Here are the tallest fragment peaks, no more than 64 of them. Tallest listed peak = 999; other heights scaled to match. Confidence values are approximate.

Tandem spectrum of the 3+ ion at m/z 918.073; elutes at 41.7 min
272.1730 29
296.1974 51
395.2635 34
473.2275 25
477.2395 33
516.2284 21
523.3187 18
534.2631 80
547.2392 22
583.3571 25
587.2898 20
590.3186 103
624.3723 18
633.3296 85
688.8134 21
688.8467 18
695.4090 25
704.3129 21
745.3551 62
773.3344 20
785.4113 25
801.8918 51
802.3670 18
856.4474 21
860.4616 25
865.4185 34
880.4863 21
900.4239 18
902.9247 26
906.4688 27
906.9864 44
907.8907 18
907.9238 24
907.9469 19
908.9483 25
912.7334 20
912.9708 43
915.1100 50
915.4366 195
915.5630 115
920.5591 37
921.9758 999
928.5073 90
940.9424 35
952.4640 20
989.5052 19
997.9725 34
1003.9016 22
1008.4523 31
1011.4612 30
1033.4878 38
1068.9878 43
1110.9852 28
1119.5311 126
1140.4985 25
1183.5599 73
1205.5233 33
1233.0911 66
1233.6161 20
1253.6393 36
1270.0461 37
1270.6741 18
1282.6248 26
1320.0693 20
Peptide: LTEEEEDEEC(cam)LKEEEGGIVGSGGTR
Match probability: 90%
Molecular formula: C110H178N30O50S
Share of listed intensity explained: 11%
Bond coverage: 9 of 24
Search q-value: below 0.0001
Measured neutral mass: 2751.197 Da
Order not fixed by the main ion series: T2-E4, D7-E14, S21-R25
Annotated peaks:
b4+ 473.23
y5+ 477.24
y6+ 534.26
y7+ 633.33
y10+ 860.46
y11+ 989.51
b17++ 1003.90
y19++ 1011.46
y21++ 1140.50
y24++ 1320.07

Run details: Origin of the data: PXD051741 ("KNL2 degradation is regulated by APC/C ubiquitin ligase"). The sample is from Arabidopsis thaliana. Recorded for this sample: extract: IgG bead affinity purification, in-gel tryptic digest. Proteins were digested with trypsin. The peptides were measured on maXis.